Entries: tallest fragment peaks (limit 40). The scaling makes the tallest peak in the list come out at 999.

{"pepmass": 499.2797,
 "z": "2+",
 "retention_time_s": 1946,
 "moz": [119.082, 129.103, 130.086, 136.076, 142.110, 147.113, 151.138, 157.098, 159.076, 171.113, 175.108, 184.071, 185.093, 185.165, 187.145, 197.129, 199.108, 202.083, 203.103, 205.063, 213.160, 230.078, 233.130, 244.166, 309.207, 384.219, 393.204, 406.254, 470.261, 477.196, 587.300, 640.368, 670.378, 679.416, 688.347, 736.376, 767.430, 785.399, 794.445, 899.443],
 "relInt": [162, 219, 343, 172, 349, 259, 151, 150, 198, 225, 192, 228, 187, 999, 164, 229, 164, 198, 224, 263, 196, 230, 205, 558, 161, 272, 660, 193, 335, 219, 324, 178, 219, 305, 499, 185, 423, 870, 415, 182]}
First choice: VLPTYDASK(+4) 99%
Modified residues: a SILAC label on K9 | Chemical formula: C45H68[2H]4N10O15 | Calculated mass: 996.5430 Da | Precursor mass error: +1.9 ppm | Matched intensity: 36% | Bond coverage: 5 of 8 | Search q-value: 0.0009 | Source protein: Filamin-B (FLNB, O75369) | Protein positions: 1511-1519 | Species: Homo sapiens | Precursor neutral mass: 996.545 Da | Order not fixed by the main ion series: V1-L2, Y5-D6, A7-S8
Ion assignments: Y immonium = 136.08; y1 = 151.14; a2 = 185.17; b2 = 213.16; y3 = 309.21; y7++ = 393.20; int. PTYD = 477.20; y5 = 587.30; y6 = 688.35; y7 = 785.40

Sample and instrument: The sample was prepared from Homo sapiens. The sample: strain: HAP1; material: cells; dose: 5 µM; time: 4 hours; extract: diGly (ubiquitin remnant) peptide enrichment. Proteins were proteolysed with trypsin. Instrument: Q Exactive Plus; fragmentation: HCD.